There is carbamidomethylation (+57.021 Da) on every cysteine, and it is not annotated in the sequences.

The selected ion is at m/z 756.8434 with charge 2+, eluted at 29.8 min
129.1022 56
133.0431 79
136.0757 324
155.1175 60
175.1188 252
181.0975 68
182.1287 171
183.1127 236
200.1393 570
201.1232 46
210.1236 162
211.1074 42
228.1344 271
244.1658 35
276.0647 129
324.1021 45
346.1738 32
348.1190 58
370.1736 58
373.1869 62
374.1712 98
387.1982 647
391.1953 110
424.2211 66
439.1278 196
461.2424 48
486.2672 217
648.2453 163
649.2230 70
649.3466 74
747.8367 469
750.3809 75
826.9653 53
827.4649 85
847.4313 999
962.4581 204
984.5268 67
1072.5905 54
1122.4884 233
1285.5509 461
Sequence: QVYCDPTYVPDR
Match confidence: 0.99
Chemical formula: C66H97N17O22S
Calculated monoisotopic mass: 1511.6715 Da
Precursor mass error: +0.5 ppm
Intensity explained: 85%
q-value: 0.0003
Taxon: Psylliodes chrysocephalus
Measured neutral mass: 1511.672 Da
Residues the ladder does not order: Q1-V2, T7-Y8, P10-D11
Labelled peaks: y(7) at 847.43, y(3) at 387.20, a(2) at 200.14, p-H2O(2+) at 747.84, y(10) at 1285.55, immonium Y at 136.08, b(2) at 228.13, y(1) at 175.12, y(9) at 1122.49, y(4) at 486.27, y(8) at 962.46, int YCD at 439.13, b(5)-H2O at 648.25, b(2)-H2O at 210.12, int CD at 276.06, b(3) at 391.20, b(3)-NH3 at 374.17, immonium C(cam) at 133.04, y(6) at 750.38, b(5)-NH3 at 649.22, y(7)(2+) at 424.22, b(3)-H2O at 373.19, y(3)-NH3 at 370.17, int PTYV at 461.24, int YC at 324.10, b(2)-NH3 at 211.11

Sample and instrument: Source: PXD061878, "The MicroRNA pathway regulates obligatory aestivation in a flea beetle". organism=Psylliodes chrysocephalus. Conditions of this sample: material: whole body, adult females (pool of 4). Protein cleavage by trypsin. Instrument: Q Exactive; fragmentation: HCD.